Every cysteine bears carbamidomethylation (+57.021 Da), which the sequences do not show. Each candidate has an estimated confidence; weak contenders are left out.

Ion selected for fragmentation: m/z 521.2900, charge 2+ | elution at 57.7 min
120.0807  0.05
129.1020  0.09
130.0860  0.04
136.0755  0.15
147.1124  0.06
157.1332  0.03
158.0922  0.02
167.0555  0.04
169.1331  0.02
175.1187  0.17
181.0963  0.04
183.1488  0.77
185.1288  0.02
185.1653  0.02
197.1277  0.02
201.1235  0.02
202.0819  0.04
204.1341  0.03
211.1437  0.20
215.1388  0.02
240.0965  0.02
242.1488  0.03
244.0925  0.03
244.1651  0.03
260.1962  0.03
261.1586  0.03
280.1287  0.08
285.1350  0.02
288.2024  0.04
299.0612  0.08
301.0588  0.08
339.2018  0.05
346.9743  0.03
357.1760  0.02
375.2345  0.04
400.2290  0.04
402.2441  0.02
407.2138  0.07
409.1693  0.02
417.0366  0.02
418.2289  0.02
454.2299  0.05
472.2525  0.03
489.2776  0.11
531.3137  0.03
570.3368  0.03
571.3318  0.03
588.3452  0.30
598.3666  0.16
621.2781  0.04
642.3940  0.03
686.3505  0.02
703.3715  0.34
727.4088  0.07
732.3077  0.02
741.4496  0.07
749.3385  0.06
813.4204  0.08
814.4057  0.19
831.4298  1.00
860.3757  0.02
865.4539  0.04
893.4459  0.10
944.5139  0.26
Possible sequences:
* PIQDVNSLR [probable, 90%]
Modified residues: none | Formula: C44H76N14O15 | Cleavages seen: 8 of 8 | Source protein: Lysine-specific demethylase 3A (KDM3A, Q9Y4C1) | Location: 149-157 | Taxon: Homo sapiens
What each peak is:
- y(1)-NH3+, 158.0922
- y(1)+, 175.1187
- a(2)+, 183.1488
- internal SL, 201.1235
- internal NS, 202.0819
- b(2)+, 211.1437
- internal IQ, 242.1488
- internal QD, 244.0925
- y(2)+, 288.2024
- b(3)+, 339.2018
- internal IQD, 357.1760
- y(3)+, 375.2345
- y(7)-H2O++, 407.2138
- b(4)+, 454.2299
- y(4)-NH3+, 472.2525
- y(4)+, 489.2776
- y(5)-H2O+, 570.3368
- y(5)+, 588.3452
- y(6)-NH3+, 686.3505
- y(6)+, 703.3715
- y(7)-H2O+, 813.4204
- y(7)-NH3+, 814.4057
- y(7)+, 831.4298
- y(8)+, 944.5139

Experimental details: organism=Homo sapiens. Recorded for this sample: run type: fraction series; strain: HEK293; material: cells; dose: 250 µg peptide; fraction: 05. Proteins were cut into peptides with trypsin. Fragmented by HCD.